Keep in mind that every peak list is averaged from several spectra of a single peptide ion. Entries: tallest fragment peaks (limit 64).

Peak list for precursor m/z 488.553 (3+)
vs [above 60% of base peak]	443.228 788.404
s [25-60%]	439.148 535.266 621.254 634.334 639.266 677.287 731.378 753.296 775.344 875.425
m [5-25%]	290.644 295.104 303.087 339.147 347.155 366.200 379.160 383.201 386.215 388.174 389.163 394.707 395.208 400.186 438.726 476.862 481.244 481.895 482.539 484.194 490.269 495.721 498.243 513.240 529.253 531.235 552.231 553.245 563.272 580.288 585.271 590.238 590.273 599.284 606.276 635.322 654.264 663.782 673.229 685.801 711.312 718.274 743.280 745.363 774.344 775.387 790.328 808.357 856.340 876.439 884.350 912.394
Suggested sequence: HDADLSNMHGPNR (confidence 99%)
Calculated mass: 1462.6372 Da; Share of listed intensity explained: 34%; Backbone bonds with an ion: 9 of 12; Residues the ladder does not order: A3-D4, P11-R13
Ions assigned:
443.228 → y4
439.148 → b4
753.296 → b7
621.254 → b6-H2O
639.266 → b6
563.272 → y5-NH3
884.350 → b8
513.240 → y9++
580.288 → y5
386.215 → y3
808.357 → y7-NH3
663.782 → y12++
856.340 → a8
912.394 → y8
711.312 → y6
606.276 → y11++
482.539 → p-H2O+++
552.231 → b5
290.644 → y5++

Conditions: The sample material stems from Zea mays. The data were collected using CID fragmentation.